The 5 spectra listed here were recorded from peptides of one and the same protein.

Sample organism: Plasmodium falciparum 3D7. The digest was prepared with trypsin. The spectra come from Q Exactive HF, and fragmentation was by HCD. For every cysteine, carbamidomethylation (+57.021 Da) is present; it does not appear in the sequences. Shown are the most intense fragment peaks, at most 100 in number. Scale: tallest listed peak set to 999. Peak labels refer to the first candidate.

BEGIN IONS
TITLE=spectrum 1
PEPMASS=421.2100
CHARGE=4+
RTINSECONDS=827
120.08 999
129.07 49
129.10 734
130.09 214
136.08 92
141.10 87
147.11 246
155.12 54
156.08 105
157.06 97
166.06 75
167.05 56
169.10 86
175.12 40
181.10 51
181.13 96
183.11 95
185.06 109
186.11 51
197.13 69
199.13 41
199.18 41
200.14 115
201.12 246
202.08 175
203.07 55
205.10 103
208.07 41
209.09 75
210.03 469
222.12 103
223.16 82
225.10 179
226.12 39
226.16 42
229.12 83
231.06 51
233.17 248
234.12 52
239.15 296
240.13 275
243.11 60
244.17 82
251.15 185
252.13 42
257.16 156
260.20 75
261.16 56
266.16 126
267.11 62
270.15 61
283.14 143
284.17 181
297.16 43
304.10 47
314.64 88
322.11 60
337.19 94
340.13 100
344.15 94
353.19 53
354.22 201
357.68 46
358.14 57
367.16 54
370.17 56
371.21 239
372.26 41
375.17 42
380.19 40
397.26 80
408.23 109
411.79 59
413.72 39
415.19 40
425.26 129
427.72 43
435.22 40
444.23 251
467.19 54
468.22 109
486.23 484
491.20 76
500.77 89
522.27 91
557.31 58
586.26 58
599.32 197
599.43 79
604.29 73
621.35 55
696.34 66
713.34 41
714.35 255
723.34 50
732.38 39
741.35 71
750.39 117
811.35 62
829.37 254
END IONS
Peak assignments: 147.11 (y1 +K), 284.17 (y2 +H), 371.21 (y3 +S), 186.11 (y3++), 486.23 (y4 +D), 599.32 (y5 +I), 714.35 (y6 +D), 357.68 (y6++), 829.37 (y7 +D), 415.19 (y7++), 713.34 (y13++), 257.16 (b2 +KQ), 354.22 (b3 +P), 425.26 (b4 +A), 129.10 (y1-H2O), 130.09 (y1-NH3), 266.16 (y2-H2O), 353.19 (y3-H2O), 468.22 (y4-H2O), 696.34 (y6-H2O), 811.35 (y7-H2O), 239.15 (b2-H2O), 240.13 (b2-NH3), 337.19 (b3-NH3), 169.10 (b3-NH3++), 408.23 (b4-NH3), 522.27 (b5-NH3), 723.34 (b7-NH3), 397.26 (a4), 283.14 (internal PAN), 297.16 (internal QPA), 322.11 (internal DSH-H2O), 340.13 (internal DSH), 344.15 (internal LDD), 370.17 (internal PANS)
Candidate: KQPANSNLDDIDSHK
Reliability: 0.99
Other possibilities: none found

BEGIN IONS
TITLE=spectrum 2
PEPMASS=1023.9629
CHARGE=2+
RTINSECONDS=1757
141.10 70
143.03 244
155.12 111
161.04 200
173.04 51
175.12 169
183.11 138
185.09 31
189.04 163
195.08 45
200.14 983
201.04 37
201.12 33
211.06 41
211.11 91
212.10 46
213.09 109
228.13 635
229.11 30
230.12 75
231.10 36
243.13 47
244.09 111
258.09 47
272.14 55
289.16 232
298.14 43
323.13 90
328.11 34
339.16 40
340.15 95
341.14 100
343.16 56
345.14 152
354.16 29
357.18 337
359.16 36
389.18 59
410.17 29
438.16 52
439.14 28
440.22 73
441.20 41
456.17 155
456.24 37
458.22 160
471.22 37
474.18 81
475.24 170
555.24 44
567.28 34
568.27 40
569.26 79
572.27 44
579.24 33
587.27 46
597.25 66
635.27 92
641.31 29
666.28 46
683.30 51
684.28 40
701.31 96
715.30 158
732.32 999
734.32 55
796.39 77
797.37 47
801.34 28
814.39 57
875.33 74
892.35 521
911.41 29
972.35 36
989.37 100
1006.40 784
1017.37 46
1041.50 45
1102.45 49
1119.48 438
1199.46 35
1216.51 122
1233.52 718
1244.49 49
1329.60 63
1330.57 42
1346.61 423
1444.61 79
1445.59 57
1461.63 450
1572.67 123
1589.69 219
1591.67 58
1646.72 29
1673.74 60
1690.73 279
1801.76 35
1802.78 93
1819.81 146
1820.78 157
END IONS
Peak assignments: 175.12 (y1 +R), 289.16 (y2 +N), 475.24 (y3 +W), 635.27 (y4 +C), 732.32 (y5 +P), 892.35 (y6 +C), 1006.40 (y7 +N), 1119.48 (y8 +L), 1233.52 (y9 +N), 1346.61 (y10 +L), 1461.63 (y11 +D), 1589.69 (y12 +Q), 1690.73 (y13 +T), 228.13 (b2 +NI), 357.18 (b3 +E), 458.22 (b4 +T), 701.31 (b6 +QD), 814.39 (b7 +L), 1572.67 (b13), 272.14 (y2-NH3), 715.30 (y5-NH3), 875.33 (y6-NH3), 989.37 (y7-NH3), 1102.45 (y8-NH3), 1216.51 (y9-NH3), 1444.61 (y11-NH3), 1801.76 (y14-H2O), 211.11 (b2-NH3), 339.16 (b3-H2O), 340.15 (b3-NH3), 440.22 (b4-H2O), 441.20 (b4-NH3), 568.27 (b5-H2O), 569.26 (b5-NH3), 683.30 (b6-H2O), 684.28 (b6-NH3), 797.37 (b7-NH3), 911.41 (b8-NH3), 200.14 (a2), 212.10 (internal TQ-H2O), 213.09 (internal ET-H2O), 230.12 (internal TQ), 231.10 (internal ET), 243.13 (internal IE), 244.09 (internal QD), 258.09 (internal CP), 341.14 (internal ETQ-H2O), 343.16 (internal DLN), 345.14 (internal TQD), 359.16 (internal ETQ), 456.24 (internal DLNL), 471.22 (internal QDLN), 474.18 (internal ETQD)
Candidate: NIETQDLNLNCPCWNR
Reliability: 0.99
Other possibilities: none found

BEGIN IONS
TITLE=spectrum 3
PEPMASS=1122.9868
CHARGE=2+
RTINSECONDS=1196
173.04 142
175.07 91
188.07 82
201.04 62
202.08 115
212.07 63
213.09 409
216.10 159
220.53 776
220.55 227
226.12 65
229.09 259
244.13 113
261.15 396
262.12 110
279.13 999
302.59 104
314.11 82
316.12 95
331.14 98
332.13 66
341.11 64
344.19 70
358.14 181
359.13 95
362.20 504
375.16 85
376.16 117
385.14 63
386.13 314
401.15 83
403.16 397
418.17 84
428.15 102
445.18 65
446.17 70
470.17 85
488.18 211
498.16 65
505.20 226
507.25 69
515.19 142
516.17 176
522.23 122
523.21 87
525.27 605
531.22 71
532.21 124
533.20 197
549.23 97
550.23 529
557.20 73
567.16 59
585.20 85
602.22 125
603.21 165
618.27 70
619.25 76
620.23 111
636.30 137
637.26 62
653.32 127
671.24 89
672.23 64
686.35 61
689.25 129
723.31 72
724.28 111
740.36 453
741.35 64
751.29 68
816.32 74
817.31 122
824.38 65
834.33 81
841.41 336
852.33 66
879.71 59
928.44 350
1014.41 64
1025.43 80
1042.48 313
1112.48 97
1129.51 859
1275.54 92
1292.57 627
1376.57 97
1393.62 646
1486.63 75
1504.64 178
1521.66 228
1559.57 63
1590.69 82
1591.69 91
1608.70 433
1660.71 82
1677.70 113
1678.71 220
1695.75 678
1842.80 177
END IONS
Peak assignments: 261.15 (y2 +NK), 362.20 (y3 +T), 525.27 (y4 +Y), 653.32 (y5 +Q), 740.36 (y6 +S), 841.41 (y7 +T), 928.44 (y8 +S), 1042.48 (y9 +N), 1129.51 (y10 +S), 1292.57 (y11 +Y), 1393.62 (y12 +T), 1521.66 (y13 +Q), 1608.70 (y14 +S), 1695.75 (y15 +S), 1842.80 (y16 +F), 175.07 (b2 +SS), 403.16 (b4 +NN), 550.23 (b5 +F), 637.26 (b6 +S), 724.28 (b7 +S), 244.13 (y2-NH3), 344.19 (y3-H2O), 507.25 (y4-H2O), 636.30 (y5-NH3), 824.38 (y7-NH3), 1112.48 (y10-NH3), 1275.54 (y11-NH3), 1376.57 (y12-NH3), 1504.64 (y13-NH3), 1590.69 (y14-H2O), 1591.69 (y14-NH3), 1677.70 (y15-H2O), 1678.71 (y15-NH3), 385.14 (b4-H2O), 386.13 (b4-NH3), 532.21 (b5-H2O), 533.20 (b5-NH3), 619.25 (b6-H2O), 620.23 (b6-NH3), 834.33 (b8-H2O), 375.16 (a4), 522.23 (a5), 202.08 (internal SN), 216.10 (internal SQ), 229.09 (internal NN), 262.12 (internal NF), 316.12 (internal SNN), 376.16 (internal NNF)
Candidate: SSNNFSSQTYSNSTSQYTNK
Reliability: 0.99
Other possibilities: none found

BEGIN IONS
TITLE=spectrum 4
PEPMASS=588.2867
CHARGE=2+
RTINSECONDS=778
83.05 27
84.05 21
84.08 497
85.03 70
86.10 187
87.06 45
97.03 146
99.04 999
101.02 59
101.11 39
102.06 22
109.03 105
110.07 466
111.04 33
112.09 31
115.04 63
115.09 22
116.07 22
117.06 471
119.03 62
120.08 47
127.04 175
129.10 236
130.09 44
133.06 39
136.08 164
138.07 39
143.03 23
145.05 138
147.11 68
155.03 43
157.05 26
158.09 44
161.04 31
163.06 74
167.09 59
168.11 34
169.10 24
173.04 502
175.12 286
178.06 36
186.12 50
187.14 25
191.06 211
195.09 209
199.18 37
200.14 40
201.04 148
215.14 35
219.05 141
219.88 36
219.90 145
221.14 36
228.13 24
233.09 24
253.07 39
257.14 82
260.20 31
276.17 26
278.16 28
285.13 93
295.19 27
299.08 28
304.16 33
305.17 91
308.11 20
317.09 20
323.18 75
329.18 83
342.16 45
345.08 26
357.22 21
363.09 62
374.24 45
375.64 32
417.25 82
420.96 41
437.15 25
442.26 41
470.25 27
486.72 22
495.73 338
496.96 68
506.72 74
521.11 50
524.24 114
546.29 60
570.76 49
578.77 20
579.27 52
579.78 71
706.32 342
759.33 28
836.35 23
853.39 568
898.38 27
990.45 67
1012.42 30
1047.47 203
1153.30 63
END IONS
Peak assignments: 175.12 (y1 +R), 304.16 (y2 +E), 417.25 (y3 +L), 546.29 (y4 +E), 706.32 (y5 +C), 853.39 (y6 +F), 990.45 (y7 +H), 495.73 (y7++), 1047.47 (y8 +G), 524.24 (y8++), 186.12 (b2 +KG), 323.18 (b3 +H), 470.25 (b4 +F), 759.33 (b6 +CE), 158.09 (y1-NH3), 486.72 (y7-H2O++), 168.11 (b2-H2O), 169.10 (b2-NH3), 305.17 (b3-H2O), 101.11 (a1), 295.19 (a3), 442.26 (a4), 579.78 (precursor-NH3++), 342.16 (internal GHF), 437.15 (internal FCE), 84.05 (imm E-H2O), 84.08 (imm K-NH3), 86.10 (imm L/I), 102.06 (imm E), 110.07 (imm H), 112.09 (imm R-NH3), 120.08 (imm F)
Candidate: KGHFCELER
Reliability: 0.99
Other possibilities: none found

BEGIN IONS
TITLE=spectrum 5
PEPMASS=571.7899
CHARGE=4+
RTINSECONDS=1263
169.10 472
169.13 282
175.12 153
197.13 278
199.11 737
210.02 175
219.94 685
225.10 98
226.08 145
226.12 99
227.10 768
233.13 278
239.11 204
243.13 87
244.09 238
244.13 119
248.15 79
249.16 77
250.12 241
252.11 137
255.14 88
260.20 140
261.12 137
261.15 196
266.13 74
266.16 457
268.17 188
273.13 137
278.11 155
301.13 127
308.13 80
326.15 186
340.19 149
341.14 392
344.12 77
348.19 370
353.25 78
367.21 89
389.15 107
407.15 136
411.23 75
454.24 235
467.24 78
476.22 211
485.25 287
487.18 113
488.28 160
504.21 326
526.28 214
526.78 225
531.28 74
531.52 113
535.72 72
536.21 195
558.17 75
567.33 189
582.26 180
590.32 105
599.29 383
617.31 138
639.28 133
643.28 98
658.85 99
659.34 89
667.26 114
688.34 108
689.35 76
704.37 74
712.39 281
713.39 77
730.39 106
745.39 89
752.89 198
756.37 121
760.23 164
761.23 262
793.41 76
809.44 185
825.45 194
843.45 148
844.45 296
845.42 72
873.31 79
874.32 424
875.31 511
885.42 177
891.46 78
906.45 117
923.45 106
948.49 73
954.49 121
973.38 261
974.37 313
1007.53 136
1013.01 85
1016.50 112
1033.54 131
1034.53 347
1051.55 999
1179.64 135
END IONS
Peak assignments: 261.15 (y2 +NK), 348.19 (y3 +S), 485.25 (y4 +H), 243.13 (y4++), 599.29 (y5 +N), 825.45 (y7 +LL), 954.49 (y8 +E), 1051.55 (y9 +P), 526.28 (y9++), 1179.64 (y10 +K), 590.32 (y10++), 658.85 (y11++ +H), 752.89 (y13++ +ST), 809.44 (y14++ +L), 261.12 (b2 +YP), 504.21 (b4 +EN), 667.26 (b5 +Y), 244.13 (y2-NH3), 467.24 (y4-H2O), 582.26 (y5-NH3), 1033.54 (y9-H2O), 1034.53 (y9-NH3), 487.18 (b4-NH3), 233.13 (a2), 476.22 (a4), 639.28 (a5), 308.13 (internal STH-H2O), 326.15 (internal STH), 340.19 (internal PEL), 341.14 (internal PEN), 367.21 (internal THK), 389.15 (internal ENY-H2O), 407.15 (internal ENY), 454.24 (internal STHK), 704.37 (internal PELLNH), 526.78 (y9++ isotope)
Candidate: YPENYLSTHKPELLNHSNK
Reliability: 0.99
Other possibilities: none found

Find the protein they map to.
Parasitophorous vacuolar protein 2 (PF3D7_1226900, Q8I5E9).

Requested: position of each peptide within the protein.
KGHFCELER (244-252), NIETQDLNLNCPCWNR (253-268), KQPANSNLDDIDSHK (305-319), YPENYLSTHKPELLNHSNK (409-427), SSNNFSSQTYSNSTSQYTNK (439-458).

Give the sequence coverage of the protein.
They account for 79 of the protein's 495 residues (16%).